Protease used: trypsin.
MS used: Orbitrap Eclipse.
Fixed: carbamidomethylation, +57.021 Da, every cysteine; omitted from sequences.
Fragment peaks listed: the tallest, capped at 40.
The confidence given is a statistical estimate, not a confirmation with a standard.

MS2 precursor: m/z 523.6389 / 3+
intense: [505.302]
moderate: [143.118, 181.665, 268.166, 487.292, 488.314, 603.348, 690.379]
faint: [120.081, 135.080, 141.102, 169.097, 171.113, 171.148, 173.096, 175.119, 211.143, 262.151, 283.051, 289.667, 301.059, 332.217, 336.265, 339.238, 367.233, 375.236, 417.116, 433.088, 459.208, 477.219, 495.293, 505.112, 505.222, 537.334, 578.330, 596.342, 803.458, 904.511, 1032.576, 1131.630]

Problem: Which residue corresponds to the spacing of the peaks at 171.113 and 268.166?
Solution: The separation is 97.053, consistent with proline (P) at residue mass 97.053.

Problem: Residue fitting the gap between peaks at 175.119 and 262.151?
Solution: The distance between the peaks is 87.032, which fits the residue mass of serine (S), 87.032.

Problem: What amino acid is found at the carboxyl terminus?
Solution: R = arginine.

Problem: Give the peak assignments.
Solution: 175.12 [y1] | 262.15 [y2] | 375.24 [y3] | 488.31 [y4] | 603.35 [y5] | 690.38 [y6] | 803.46 [y7] | 904.51 [y8] | 1032.58 [y9] | 1131.63 [y10] | 171.11 [b2] | 268.17 [b3] | 537.33 [b6] | 143.12 [a2] | 367.23 [int VPAV] | 495.29 [int PAVVQ] | 596.34 [int PAVVQT]

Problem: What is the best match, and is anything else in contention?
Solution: AVPAVVQTLSDLLSR (confident, 99%)

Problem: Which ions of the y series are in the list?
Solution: y1, y2, y3, y4, y5, y6, y7, y8, y9 and y10.

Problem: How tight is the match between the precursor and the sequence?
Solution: Calculation gives m/z 523.6384, hence an error of +1.0 ppm.